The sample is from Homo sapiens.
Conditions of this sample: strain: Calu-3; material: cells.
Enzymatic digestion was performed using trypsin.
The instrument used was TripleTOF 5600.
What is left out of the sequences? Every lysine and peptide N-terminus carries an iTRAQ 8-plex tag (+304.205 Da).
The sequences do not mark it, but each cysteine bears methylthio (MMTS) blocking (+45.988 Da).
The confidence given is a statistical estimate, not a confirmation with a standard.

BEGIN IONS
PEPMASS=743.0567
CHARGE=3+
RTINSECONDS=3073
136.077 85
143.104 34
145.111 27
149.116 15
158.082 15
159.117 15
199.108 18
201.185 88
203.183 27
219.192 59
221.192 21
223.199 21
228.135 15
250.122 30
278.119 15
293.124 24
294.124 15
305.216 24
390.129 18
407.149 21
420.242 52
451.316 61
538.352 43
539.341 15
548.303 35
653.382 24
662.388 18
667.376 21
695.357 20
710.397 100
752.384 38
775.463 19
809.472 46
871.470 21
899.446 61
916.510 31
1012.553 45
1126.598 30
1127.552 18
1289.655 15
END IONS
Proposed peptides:
- DQFGFINYEVGDSK [confident]
Elemental formula: C87[13C]14H151N23[15N]2O31
Calculated mass: 2226.1418 Da
Error: +2.9 ppm
Intensity explained: 57%
Backbone bonds with an ion: 13 of 13
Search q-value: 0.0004
Precursor neutral mass: 2226.148 Da
Identified fragments: 136.077 immonium Y; 228.135 int IN; 305.216 cleaved tag; 420.242 b1; 451.316 y1; 538.352 y2; 548.303 b2; 653.382 y3; 667.376 a3; 695.357 b3; 710.397 y4; 752.384 b4; 809.472 y5; 871.470 a5; 899.446 b5; 1012.553 b6; 1126.598 b7; 1289.655 b8